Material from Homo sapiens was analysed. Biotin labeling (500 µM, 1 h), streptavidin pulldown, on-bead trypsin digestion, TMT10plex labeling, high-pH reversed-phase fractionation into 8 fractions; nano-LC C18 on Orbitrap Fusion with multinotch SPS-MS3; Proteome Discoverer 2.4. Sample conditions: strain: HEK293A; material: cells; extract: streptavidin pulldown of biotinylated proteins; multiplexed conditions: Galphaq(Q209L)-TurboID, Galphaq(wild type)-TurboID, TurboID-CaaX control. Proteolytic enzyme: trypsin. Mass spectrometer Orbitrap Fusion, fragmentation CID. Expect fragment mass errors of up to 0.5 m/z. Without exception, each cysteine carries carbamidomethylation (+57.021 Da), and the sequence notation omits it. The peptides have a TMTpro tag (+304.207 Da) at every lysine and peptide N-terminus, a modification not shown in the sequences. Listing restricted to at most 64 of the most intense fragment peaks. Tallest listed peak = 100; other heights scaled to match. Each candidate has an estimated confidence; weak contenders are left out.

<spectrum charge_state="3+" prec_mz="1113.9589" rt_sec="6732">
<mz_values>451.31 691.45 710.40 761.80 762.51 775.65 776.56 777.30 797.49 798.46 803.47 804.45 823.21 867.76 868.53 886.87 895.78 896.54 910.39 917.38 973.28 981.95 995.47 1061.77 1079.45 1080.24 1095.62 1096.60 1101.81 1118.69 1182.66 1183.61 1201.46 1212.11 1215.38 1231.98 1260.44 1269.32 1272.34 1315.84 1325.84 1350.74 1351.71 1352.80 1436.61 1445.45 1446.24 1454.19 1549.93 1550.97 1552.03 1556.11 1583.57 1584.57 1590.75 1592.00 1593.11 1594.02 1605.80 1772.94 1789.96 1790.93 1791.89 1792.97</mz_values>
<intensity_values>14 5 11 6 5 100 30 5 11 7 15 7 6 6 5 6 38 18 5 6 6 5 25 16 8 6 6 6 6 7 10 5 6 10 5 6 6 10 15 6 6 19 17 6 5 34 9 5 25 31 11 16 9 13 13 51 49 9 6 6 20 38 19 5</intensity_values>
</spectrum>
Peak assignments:
451.31 y_1 +K
710.40 y_4 +SGD
797.49 y_5 +S
910.39 y_6 +L
1095.62 y_8 +GQ
1182.66 y_9 +S
1350.74 y_11 +PA
1605.80 y_14 +GPT
1789.96 y_16 +PS
895.78 y_16²⁺
1212.11 y_19²⁺ +SLK
1269.32 y_20²⁺ +N(deam)
1325.84 y_21²⁺ +I
1454.19 y_24²⁺ +GSL
1118.69 b_8
1550.97 b_9 +K
995.47 b_14²⁺
1079.45 b_16²⁺ +PA
1272.34 b_20²⁺
1315.84 b_21²⁺ +S
1445.45 b_24²⁺ +SGD
1772.94 y_16-NH3
803.47 b_5 or y_14²⁺
798.46 y_5+i
1183.61 y_9+i
1351.71 y_11+i
1552.03 b_9+i
Plausible peptides:
1. QGSLIN(deam)SLKPSGPTPASGQLSSGDK [possible]
2. Q(deam)GSLINSLKPSGPTPASGQLSSGDK [unlikely]
The fragments leave the site open.
Precursor neutral mass: 3338.855 Da